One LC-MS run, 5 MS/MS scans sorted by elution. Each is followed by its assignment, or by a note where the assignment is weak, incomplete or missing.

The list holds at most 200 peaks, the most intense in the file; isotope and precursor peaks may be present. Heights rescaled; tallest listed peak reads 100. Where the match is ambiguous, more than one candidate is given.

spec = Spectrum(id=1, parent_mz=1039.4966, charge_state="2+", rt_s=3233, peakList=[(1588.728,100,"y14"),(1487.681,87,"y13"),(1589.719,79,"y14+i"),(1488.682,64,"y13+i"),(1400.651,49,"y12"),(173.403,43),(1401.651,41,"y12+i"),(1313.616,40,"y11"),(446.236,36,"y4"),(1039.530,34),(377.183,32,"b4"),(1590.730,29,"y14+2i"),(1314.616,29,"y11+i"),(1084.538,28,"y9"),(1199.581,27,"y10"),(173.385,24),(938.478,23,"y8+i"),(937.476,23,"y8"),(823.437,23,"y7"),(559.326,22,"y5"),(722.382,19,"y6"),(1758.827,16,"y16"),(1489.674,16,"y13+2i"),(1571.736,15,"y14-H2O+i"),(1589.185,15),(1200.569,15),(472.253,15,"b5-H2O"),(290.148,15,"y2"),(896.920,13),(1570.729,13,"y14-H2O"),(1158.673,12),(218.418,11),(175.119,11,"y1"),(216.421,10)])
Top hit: ATFGLTSSNN(deam)FNTYLGVDR
Confidence: strong, 95%
From protein: FtsX-like permease family protein (FEAC_14960, A0A0D8FUV1); Protein's organism: Ferrimicrobium acidiphilum

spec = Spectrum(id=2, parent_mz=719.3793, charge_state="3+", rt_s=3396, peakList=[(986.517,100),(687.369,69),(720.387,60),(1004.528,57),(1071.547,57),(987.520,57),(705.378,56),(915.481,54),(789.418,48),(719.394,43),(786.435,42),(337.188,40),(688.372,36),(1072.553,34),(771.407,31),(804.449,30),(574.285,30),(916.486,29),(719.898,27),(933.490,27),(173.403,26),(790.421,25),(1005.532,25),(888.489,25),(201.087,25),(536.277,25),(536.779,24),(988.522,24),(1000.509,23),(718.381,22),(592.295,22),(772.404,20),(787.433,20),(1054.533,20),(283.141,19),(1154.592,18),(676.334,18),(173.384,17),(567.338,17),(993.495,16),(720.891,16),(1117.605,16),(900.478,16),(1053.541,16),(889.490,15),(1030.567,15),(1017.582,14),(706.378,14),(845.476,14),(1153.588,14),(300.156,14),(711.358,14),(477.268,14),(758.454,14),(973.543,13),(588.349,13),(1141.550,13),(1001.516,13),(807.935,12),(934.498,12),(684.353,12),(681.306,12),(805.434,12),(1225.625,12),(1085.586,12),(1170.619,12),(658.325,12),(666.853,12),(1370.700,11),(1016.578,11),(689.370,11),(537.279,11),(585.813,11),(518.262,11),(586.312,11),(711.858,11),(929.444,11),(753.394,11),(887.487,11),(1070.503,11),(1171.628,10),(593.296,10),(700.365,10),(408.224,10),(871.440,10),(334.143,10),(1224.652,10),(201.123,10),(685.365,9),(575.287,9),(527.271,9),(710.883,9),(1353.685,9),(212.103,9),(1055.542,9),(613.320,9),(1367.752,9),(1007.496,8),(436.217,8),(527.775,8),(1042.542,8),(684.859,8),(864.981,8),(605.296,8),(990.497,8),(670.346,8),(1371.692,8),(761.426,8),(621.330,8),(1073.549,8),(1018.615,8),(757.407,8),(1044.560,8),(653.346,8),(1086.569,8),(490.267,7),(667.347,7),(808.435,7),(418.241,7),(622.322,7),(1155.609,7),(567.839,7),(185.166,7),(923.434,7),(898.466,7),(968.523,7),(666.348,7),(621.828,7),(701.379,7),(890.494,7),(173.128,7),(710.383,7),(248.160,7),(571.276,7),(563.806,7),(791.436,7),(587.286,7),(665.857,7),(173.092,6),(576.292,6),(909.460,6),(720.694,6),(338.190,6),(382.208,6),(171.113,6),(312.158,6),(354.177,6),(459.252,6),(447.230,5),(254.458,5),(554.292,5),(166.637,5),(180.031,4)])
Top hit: not identified

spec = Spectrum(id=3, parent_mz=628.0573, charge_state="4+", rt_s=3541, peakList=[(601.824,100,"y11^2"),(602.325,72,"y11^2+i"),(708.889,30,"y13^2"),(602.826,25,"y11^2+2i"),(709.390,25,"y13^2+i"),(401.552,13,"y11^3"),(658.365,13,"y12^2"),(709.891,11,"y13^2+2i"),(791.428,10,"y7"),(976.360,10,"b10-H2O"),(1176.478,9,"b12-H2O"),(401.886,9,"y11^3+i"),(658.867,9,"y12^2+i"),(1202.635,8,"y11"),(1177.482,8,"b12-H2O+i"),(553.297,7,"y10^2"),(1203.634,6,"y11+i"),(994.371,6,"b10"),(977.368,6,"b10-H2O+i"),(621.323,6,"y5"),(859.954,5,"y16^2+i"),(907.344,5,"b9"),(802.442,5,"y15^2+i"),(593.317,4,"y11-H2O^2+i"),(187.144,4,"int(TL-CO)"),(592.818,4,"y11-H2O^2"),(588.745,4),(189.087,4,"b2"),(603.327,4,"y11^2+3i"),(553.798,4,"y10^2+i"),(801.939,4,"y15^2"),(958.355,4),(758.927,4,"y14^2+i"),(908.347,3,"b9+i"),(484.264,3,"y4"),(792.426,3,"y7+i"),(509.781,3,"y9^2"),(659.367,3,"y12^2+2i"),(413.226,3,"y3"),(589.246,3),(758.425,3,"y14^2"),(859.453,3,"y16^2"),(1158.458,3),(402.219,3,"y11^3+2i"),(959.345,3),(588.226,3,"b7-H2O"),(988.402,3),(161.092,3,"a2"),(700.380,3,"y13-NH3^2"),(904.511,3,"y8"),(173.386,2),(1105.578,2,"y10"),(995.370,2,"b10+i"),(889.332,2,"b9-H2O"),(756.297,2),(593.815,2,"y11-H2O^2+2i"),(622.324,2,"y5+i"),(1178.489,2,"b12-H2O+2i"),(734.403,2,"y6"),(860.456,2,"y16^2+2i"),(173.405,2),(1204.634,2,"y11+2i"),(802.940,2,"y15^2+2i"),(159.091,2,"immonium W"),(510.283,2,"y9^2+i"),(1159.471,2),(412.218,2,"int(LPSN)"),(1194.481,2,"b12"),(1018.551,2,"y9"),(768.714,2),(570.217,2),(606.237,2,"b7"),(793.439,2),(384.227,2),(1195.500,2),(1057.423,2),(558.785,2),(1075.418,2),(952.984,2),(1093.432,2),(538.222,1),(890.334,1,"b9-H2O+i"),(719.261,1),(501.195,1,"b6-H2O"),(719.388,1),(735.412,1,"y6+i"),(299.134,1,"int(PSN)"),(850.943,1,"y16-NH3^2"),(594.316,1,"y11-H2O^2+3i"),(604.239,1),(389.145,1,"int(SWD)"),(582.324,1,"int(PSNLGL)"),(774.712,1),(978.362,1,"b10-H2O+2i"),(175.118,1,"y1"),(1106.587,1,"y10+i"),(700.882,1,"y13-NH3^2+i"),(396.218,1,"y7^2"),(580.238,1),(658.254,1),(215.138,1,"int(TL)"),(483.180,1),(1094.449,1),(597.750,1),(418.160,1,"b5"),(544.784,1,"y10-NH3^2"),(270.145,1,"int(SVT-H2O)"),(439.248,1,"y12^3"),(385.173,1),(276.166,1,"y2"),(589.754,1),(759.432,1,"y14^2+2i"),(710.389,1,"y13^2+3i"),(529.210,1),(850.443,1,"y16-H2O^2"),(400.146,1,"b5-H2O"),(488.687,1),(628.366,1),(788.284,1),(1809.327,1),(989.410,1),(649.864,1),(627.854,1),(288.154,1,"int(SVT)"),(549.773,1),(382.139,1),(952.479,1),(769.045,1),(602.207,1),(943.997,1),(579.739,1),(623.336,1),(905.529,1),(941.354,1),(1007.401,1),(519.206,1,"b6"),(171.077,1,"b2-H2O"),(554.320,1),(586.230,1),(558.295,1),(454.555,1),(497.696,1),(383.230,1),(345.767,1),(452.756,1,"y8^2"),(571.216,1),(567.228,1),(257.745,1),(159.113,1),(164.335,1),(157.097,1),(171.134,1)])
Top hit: STN(deam)GGTSWDSVTLPSNLGLHAHTR
Confidence: strong, 95%
From protein: Ycf48-like protein (hcf1361, A0A0D8FWB3); Protein's organism: Ferrimicrobium acidiphilum

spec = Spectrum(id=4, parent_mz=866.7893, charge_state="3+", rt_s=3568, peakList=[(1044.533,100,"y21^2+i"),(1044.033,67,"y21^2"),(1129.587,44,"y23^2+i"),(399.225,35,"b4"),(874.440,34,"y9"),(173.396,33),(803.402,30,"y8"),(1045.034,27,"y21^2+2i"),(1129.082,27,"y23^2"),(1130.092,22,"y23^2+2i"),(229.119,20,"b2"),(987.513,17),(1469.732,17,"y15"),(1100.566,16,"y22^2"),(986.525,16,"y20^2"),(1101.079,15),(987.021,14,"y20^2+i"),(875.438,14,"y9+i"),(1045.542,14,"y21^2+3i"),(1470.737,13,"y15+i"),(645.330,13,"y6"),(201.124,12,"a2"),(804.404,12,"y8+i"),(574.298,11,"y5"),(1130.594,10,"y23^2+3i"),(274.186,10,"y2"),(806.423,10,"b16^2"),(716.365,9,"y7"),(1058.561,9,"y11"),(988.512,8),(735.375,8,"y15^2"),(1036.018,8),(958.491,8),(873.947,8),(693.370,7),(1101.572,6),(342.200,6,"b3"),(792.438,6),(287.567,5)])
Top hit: DLLGIN(deam)GGIFKPQGEAIASAAANDVR
Confidence: very strong, 98%
From protein: Malate dehydrogenase (mdh, A0A0D8FV66); Protein's organism: Ferrimicrobium acidiphilum

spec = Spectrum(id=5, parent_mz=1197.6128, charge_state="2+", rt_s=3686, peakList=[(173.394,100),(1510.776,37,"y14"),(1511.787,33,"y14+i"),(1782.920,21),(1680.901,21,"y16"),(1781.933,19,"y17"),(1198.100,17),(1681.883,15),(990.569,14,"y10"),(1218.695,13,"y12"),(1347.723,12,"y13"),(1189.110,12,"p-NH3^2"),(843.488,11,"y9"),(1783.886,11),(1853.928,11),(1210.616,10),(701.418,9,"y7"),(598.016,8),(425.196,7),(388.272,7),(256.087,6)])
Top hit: ADGLNAATGIYEDLFAAGVIDAVK
Confidence: strong, 90%
From protein: Chaperonin GroEL (groL2, A0A0D8FWT3); Protein's organism: Ferrimicrobium acidiphilum

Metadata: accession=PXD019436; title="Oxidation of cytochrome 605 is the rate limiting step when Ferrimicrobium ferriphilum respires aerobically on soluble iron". The sample originates from Ferrimicrobium acidiphilum DSM 19497. Experimental condition: run type: fraction series; strain: DSM 19497; material: cells; fraction: basic reverse phase fraction 12. Proteins were proteolysed with trypsin. Run on Orbitrap Fusion, fragmented with HCD.